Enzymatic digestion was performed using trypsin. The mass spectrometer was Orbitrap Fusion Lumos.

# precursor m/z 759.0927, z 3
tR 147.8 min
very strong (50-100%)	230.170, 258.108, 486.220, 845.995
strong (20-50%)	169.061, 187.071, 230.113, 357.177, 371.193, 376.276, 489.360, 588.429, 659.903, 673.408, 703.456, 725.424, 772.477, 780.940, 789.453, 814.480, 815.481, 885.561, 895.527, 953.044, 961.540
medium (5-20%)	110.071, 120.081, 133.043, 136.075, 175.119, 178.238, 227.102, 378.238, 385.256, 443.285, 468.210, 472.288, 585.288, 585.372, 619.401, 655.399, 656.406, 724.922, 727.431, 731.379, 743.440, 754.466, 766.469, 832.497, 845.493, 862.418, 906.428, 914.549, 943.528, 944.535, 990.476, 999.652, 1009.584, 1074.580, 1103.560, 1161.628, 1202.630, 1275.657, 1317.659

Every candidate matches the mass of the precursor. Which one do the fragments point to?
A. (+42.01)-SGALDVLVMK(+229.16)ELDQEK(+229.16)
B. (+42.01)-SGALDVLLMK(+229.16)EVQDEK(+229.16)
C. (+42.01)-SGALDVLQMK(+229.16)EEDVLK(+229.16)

C
Number of matched b and y ions: 11 for A, 11 for B and 18 for C.

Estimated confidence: 99%
Assignments:
ion	m/z
b(2)-H2O	169.061
b(2)	187.071
a(3)	230.113
intact tag	230.170
b(3)	258.108
int(GALD)	357.177
b(4)	371.193
y(1)	376.276
b(5)-H2O	468.210
b(5)	486.220
y(2)	489.360
b(6)	585.288
y(3)	588.429
y(7)++	659.903
y(4)	703.456
y(8)++	725.424
int(K(+229.16)EED)	731.379
y(9)-NH3++	780.940
y(9)++	789.453
y(5)-H2O	814.480
y(5)	832.497
y(10)++	845.995
y(11)++	895.527
y(6)-H2O	943.528
y(12)-NH3++	944.535
y(12)++	953.044
y(6)	961.540
y(13)++	1009.584